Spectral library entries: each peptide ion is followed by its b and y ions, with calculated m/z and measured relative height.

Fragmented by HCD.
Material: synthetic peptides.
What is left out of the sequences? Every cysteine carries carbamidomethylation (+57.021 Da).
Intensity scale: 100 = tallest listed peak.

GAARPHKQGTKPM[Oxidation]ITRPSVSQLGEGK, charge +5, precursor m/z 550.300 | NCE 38
129.0659  22 <b(2)>
147.1128  36 <y(1)>
200.1030  4 <b(3)>
204.1343  100 <y(2)>
295.6615  6 <b(6) 2+>
333.1768  8 <y(3)>
356.2041  30 <b(4)>
359.7090  56 <b(7) 2+>
378.2160  4 <b(11) 3+>
390.1983  43 <y(4)>
423.7383  21 <b(8) 2+>
452.2490  6 <b(9) 2+>
453.2568  6 <b(5)>
502.7729  16 <b(10) 2+>
503.2824  35 <y(5)>
539.2872  16 <y(15) 3+>
566.8203  49 <b(11) 2+>
579.3173  10 <y(11) 2+>
590.3157  74 <b(6)>
629.8411  12 <y(12) 2+>
631.3409  10 <y(6)>
644.3513  13 <b(18) 3+>
677.3615  14 <y(19) 3+>
677.3741  14 <b(19) 3+>
686.3832  15 <y(13) 2+>
706.3847  26 <b(20) 3+>
718.4107  28 <b(7)>
749.0709  29 <b(21) 3+>
759.9009  5 <y(14) 2+>
805.7728  9 <b(23) 3+>
808.4272  20 <y(15) 2+>
1001.5262  9 <y(10)>
1132.6334  6 <b(11)>

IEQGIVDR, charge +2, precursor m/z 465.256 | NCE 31
175.1190  33 <y(1)>
243.1339  32 <b(2)>
251.6528  1 <y(4) 2+>
290.1459  20 <y(2)>
344.1928  2 <y(6) 2+>
371.1925  3 <b(3)>
389.2143  43 <y(3)>
408.7141  1 <y(7) 2+>
428.2140  3 <b(4)>
502.2984  12 <y(4)>
541.2980  1 <b(5)>
559.3198  80 <y(5)>
687.3784  100 <y(6)>
816.4210  51 <y(7)>

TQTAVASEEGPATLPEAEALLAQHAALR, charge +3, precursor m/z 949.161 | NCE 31
175.1190  10 <y(1)>
230.1135  55 <b(2)>
288.2030  4 <y(2)>
331.1612  25 <b(3)>
359.2401  10 <y(3)>
383.7196  1 <y(7) 2+>
402.1983  33 <b(4)>
430.2773  11 <y(4)>
440.2616  7 <y(8) 2+>
496.8036  2 <y(9) 2+>
501.2667  20 <b(5)>
567.3362  16 <y(5)>
572.3038  8 <b(6)>
632.3621  3 <y(12) 2+>
659.3359  3 <b(7)>
695.3947  16 <y(6)>
745.4097  35 <y(14) 2+>
766.4318  31 <y(7)>
788.3785  3 <b(8)>
801.9517  11 <y(15) 2+>
852.4756  7 <y(16) 2+>
879.5159  23 <y(8)>
917.4211  3 <b(9)>
936.5205  25 <y(18) 2+>
965.0312  27 <y(19) 2+>
974.4425  2 <b(10)>
992.6000  10 <y(9)>
1029.5526  12 <y(20) 2+>
1063.6371  13 <y(10)>
1094.0739  6 <y(21) 2+>
1137.5898  16 <y(22) 2+>
1173.1084  23 <y(23) 2+>
1192.6797  10 <y(11)>
1222.6426  7 <y(24) 2+>
1258.1611  3 <y(25) 2+>
1263.7168  9 <y(12)>
1308.6851  5 <y(26) 2+>
1392.7594  4 <y(13)>
1489.8121  100 <y(14)>
1602.8962  11 <y(15)>
1703.9438  5 <y(16)>
1872.0338  1 <y(18)>

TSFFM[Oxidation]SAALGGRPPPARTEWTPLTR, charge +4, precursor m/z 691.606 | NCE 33
175.1190  14 <y(1)>
189.0870  16 <b(2)>
294.1792  1 <y(5) 2+>
336.1554  8 <b(3)>
483.2238  2 <b(4)>
486.3035  3 <y(4)>
597.9919  6 <y(16) 3+>
635.6866  7 <y(17) 3+>
659.3657  23 <y(18) 3+>
664.3595  2 <y(11) 2+>
683.0447  26 <y(19) 3+>
712.0554  100 <y(20) 3+>
761.0672  57 <y(21) 3+>
761.4122  99 <y(13) 2+>
773.4304  7 <y(6)>
810.0900  47 <y(22) 3+>
859.1128  25 <y(23) 3+>
888.1235  4 <y(24) 3+>
902.4730  3 <y(7)>
988.5449  2 <y(18) 2+>
1003.5208  4 <y(8)>